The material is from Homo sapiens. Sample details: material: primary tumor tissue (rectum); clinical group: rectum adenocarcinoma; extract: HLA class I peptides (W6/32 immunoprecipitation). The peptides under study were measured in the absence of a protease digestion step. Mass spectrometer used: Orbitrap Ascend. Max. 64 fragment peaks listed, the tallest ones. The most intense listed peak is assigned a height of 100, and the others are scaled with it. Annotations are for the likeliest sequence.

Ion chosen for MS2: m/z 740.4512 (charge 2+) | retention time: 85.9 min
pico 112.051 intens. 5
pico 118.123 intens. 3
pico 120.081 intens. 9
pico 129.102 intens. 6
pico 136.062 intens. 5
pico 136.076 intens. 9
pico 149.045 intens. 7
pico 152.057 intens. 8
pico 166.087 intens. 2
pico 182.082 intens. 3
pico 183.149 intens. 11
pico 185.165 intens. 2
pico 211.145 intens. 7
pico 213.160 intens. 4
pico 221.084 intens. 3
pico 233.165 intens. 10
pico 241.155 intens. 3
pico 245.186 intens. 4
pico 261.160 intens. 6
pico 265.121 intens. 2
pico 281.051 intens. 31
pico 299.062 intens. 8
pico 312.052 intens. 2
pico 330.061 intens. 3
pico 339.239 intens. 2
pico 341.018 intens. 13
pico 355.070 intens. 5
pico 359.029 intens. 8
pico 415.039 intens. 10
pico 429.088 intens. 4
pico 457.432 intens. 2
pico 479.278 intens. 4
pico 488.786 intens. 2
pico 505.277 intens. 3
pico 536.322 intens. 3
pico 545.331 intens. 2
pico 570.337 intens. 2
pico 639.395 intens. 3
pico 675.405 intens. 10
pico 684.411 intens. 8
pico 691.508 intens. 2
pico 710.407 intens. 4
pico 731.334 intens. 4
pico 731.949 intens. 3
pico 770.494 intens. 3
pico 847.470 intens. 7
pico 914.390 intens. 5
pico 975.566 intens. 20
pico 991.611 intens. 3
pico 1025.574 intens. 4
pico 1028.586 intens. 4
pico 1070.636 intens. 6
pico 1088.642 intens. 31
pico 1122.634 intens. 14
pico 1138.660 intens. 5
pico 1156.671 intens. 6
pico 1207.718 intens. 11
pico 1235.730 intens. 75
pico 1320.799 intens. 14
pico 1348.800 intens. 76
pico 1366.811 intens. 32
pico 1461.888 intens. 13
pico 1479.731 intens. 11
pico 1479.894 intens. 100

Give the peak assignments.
{"y2 +LL": 245.186, "y6": 770.494, "y8 +EE": 1028.586, "y9 +K": 1156.671, "y11 +PL": 1366.811, "b2 +LP": 211.145, "b6": 710.407, "b7 +H": 847.470, "b8 +K": 975.566, "b9 +I": 1088.642, "b10 +F": 1235.730, "b11 +L": 1348.800, "y9-H2O": 1138.660, "y11-NH3^2": 675.405, "b8-H2O^2": 479.278, "b9-H2O": 1070.636, "b9-NH3^2": 536.322, "a2": 183.149, "a10": 1207.718, "a11": 1320.799, "parent-NH3^2": 731.949, "parent": 1479.894, "IF-CO internal": 233.165, "IF internal": 261.160, "PLK internal": 339.239, "immonium F": 120.081}

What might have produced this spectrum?
LPLKEEHKIFLL
Certainty: confident

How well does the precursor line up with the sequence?
Theory gives m/z 740.4503; the error is then +1.2 ppm.

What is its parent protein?
Serine/threonine-protein phosphatase 2A 56 kDa regulatory subunit gamma isoform (PPP2R5C, Q13362), residues 237 to 248.

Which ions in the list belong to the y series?
y2, y6, y8, y9 and y11.

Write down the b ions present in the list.
b2, b6, b7, b8, b9, b10 and b11.